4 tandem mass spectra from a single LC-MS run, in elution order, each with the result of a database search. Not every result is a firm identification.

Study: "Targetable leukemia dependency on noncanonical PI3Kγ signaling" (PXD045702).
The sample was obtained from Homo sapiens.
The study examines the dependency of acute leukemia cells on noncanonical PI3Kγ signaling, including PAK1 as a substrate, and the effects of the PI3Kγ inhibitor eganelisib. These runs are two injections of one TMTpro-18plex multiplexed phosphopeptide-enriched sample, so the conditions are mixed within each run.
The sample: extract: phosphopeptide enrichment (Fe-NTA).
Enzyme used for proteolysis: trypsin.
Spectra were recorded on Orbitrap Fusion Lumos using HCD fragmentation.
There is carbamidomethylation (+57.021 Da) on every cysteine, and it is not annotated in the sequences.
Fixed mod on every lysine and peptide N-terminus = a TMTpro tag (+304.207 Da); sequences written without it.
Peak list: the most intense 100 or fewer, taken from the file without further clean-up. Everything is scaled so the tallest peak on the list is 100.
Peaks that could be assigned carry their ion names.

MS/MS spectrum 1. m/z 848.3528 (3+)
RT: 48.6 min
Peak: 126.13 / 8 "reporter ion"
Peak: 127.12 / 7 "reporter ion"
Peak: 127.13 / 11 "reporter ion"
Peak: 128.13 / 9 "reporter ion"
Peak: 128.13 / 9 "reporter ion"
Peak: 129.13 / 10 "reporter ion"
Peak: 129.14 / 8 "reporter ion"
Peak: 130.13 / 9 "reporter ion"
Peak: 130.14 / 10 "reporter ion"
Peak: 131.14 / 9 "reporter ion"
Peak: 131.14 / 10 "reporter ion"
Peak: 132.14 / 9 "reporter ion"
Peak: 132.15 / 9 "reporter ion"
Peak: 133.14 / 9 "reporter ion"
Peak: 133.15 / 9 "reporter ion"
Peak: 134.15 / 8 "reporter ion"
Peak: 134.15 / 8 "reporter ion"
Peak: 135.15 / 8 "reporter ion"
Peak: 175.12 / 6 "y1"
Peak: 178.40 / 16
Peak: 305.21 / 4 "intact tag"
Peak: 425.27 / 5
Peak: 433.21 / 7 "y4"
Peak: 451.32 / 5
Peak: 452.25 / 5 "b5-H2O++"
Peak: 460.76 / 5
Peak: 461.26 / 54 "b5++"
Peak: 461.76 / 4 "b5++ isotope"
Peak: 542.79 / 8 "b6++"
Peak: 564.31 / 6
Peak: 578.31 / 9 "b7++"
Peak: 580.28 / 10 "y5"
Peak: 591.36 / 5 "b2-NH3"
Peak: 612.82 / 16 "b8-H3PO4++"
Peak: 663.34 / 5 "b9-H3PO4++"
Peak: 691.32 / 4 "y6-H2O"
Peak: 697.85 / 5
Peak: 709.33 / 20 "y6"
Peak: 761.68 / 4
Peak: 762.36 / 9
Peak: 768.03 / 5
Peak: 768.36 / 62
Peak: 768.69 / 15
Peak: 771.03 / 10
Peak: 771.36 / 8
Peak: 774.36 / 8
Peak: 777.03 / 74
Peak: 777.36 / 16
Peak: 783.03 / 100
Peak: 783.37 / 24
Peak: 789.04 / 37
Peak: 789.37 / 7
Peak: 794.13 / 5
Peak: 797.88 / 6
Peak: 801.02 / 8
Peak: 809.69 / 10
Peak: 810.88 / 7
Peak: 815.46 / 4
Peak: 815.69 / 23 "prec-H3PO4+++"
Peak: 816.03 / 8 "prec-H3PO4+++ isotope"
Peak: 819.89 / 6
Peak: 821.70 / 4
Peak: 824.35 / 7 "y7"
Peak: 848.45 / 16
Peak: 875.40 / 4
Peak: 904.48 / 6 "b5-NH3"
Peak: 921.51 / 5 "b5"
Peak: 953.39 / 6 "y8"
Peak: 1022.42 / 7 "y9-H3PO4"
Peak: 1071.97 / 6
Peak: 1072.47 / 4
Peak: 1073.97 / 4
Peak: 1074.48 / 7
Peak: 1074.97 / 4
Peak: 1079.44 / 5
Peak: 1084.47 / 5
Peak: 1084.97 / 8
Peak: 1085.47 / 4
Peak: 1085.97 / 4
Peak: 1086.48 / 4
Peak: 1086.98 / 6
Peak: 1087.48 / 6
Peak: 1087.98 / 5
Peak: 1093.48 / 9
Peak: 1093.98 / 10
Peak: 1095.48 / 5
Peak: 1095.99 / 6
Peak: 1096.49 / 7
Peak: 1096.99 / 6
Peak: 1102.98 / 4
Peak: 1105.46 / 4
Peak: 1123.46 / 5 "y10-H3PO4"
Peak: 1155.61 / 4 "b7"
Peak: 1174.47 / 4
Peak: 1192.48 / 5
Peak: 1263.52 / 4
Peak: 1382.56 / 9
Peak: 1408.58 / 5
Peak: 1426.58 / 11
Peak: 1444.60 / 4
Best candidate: RFPTDYAS[+79.9663]TS[+79.9663]EDEFGSNR
Estimated confidence: 98%
Lower-ranked matches: none close
Precursor mass error: -0.4 ppm | Organism: Homo sapiens

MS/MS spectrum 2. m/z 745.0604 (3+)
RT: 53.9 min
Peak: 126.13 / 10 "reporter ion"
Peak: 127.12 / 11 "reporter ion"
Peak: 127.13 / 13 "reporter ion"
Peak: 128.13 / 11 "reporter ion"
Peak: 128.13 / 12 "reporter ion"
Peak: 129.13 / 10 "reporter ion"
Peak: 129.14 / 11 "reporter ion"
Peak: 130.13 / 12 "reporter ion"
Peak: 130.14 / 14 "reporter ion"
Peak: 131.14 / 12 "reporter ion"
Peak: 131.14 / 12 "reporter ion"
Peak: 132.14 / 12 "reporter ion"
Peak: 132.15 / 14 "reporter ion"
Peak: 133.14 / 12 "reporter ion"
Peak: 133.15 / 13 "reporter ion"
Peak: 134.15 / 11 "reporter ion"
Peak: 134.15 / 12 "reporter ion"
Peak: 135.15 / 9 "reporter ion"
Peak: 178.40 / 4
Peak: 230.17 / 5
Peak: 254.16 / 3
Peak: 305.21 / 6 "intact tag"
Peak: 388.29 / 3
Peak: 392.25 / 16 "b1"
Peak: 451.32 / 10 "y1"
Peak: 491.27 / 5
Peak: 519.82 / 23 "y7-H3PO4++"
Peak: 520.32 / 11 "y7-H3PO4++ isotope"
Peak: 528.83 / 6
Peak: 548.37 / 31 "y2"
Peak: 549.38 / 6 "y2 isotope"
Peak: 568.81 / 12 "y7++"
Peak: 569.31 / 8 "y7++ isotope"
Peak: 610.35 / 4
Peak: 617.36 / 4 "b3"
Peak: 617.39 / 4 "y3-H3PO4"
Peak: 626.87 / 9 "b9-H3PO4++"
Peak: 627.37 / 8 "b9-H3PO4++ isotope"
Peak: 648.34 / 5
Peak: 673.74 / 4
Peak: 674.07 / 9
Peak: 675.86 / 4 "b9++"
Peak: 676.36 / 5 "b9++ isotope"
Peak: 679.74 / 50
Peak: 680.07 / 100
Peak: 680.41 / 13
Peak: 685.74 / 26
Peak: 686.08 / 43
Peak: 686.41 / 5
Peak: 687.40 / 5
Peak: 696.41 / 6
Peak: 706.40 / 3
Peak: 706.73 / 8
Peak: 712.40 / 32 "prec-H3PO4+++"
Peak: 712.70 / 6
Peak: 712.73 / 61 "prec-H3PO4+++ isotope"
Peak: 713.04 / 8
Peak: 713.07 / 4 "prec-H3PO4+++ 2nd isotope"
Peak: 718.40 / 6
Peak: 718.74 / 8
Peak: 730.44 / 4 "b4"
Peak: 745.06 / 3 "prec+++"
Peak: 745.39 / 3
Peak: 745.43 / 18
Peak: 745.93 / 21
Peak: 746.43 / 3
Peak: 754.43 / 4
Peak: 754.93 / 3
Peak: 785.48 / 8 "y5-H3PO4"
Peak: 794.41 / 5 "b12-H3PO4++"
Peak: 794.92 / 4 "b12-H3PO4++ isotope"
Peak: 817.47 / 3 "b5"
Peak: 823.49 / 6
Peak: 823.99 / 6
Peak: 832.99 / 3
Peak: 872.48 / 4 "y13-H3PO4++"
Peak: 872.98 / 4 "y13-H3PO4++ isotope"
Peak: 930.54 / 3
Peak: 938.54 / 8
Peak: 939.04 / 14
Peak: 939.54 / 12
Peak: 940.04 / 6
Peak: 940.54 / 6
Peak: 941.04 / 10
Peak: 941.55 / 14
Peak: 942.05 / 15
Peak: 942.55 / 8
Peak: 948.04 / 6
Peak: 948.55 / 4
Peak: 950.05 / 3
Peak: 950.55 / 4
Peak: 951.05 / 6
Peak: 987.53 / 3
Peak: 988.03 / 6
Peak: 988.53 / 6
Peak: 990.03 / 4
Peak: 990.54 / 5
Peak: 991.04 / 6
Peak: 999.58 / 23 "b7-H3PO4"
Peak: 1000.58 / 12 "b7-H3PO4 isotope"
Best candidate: SPQLSLS[+79.9663]PRPAS[+79.9663]PK
Estimated confidence: 98%
Lower-ranked matches: none close
Precursor mass error: +1.2 ppm | Organism: Homo sapiens

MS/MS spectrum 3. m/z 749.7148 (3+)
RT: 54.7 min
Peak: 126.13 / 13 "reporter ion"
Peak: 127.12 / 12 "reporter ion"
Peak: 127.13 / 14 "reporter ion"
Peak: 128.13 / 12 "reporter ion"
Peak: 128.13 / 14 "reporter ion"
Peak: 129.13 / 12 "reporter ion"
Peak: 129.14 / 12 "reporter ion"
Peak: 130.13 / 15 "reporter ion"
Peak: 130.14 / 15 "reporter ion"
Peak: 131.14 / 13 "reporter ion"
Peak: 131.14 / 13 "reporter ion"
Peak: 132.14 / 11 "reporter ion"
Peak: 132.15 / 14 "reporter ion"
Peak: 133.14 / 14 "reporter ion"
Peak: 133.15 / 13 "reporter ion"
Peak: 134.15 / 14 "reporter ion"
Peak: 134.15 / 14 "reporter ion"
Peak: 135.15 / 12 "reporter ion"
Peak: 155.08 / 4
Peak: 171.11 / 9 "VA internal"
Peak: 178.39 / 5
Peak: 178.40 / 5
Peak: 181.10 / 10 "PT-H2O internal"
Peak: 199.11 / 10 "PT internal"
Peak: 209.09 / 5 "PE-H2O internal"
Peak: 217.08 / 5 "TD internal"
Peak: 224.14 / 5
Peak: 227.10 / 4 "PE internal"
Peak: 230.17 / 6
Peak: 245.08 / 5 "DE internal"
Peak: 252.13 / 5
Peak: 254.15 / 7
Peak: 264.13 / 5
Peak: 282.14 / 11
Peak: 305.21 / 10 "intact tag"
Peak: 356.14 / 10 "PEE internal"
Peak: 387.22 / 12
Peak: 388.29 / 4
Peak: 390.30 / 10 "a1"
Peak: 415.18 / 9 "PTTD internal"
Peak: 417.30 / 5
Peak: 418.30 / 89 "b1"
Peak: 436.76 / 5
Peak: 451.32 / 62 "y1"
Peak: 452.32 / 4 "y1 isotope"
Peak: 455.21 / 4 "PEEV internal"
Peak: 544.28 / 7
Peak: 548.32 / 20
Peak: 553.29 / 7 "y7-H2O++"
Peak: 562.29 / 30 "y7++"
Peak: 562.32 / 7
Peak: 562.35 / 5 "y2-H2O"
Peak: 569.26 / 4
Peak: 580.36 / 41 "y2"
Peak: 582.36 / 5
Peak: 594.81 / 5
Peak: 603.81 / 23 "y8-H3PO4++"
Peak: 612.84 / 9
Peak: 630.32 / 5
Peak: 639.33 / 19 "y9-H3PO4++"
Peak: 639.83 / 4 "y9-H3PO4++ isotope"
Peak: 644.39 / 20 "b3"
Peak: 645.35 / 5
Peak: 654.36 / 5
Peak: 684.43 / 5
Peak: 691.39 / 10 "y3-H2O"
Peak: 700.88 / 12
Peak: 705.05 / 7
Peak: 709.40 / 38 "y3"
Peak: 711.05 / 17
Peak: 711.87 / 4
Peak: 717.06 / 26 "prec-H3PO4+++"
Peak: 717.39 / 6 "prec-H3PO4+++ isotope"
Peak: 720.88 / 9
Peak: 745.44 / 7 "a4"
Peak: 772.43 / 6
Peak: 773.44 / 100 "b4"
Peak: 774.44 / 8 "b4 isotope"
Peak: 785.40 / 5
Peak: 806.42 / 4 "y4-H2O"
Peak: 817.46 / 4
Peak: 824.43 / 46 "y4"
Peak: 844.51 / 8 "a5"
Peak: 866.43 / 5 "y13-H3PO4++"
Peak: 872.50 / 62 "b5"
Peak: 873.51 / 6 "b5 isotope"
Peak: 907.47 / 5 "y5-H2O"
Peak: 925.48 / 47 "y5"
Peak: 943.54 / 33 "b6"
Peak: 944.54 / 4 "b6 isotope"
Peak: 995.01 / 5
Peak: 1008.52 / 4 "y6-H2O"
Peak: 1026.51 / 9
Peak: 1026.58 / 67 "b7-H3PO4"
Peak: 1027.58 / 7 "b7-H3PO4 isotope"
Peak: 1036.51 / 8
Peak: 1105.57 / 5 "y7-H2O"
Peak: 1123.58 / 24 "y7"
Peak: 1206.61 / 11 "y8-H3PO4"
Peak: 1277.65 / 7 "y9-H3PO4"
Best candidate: LPEEVAT[+79.9663]PTTDEEK
Estimated confidence: 99%
Lower-ranked matches: none close
Precursor mass error: +0.4 ppm | Organism: Homo sapiens

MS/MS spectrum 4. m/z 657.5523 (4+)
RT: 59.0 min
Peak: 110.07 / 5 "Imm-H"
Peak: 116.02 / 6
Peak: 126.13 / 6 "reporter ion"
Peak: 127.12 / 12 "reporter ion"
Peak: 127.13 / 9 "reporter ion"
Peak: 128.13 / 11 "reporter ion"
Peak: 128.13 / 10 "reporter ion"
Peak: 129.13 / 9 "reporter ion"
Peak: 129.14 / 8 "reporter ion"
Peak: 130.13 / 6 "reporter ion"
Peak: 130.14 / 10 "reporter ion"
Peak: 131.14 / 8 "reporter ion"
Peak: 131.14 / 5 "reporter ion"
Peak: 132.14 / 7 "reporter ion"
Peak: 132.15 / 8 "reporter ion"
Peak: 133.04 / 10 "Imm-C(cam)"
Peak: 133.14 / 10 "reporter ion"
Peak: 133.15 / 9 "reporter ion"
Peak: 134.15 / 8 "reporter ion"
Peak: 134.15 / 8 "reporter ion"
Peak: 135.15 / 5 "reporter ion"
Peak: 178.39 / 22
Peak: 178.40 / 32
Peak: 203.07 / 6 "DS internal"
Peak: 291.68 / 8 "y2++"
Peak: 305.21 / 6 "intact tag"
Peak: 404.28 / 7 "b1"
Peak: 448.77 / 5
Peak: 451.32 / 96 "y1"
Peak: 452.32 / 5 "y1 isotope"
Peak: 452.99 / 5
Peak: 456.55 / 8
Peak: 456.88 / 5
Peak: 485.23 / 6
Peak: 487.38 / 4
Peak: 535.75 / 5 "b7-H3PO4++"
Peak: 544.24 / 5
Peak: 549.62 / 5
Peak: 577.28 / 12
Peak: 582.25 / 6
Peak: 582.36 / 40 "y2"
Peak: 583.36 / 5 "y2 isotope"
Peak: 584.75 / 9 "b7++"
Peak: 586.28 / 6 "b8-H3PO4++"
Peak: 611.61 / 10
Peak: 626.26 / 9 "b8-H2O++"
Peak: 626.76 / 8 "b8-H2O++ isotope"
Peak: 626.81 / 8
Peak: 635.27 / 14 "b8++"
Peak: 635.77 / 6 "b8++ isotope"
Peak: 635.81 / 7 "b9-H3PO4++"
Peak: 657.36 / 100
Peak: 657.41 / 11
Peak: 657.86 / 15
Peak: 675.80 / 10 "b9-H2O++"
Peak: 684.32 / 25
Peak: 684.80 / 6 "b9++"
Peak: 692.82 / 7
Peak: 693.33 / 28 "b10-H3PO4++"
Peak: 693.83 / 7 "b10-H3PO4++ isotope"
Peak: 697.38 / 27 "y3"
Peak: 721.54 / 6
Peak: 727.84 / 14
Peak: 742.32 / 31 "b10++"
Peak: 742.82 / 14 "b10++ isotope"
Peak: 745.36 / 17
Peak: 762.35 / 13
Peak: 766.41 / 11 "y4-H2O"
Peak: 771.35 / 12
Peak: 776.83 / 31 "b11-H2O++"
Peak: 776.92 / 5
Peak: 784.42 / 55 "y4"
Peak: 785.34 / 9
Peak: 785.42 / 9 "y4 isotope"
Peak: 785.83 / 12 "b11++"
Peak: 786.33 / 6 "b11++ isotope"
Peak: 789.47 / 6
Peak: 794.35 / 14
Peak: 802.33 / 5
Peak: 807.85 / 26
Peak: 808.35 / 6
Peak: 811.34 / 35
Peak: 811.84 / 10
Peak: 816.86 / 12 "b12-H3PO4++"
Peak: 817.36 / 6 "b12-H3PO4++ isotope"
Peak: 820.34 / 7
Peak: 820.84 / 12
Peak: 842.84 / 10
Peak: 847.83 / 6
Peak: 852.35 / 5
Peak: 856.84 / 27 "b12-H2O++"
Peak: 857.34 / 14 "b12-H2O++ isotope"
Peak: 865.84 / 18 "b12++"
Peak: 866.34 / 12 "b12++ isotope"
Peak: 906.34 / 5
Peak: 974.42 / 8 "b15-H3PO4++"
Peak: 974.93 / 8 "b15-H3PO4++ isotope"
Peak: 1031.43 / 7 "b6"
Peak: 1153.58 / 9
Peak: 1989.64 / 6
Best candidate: VSS[+79.9663]DEEHTVDSCISDMK
Estimated confidence: 55%
Lower-ranked matches: VS[+79.9663]SDEEHTVDSCISDMK (45%)
Localization is not certain.
Organism: Homo sapiens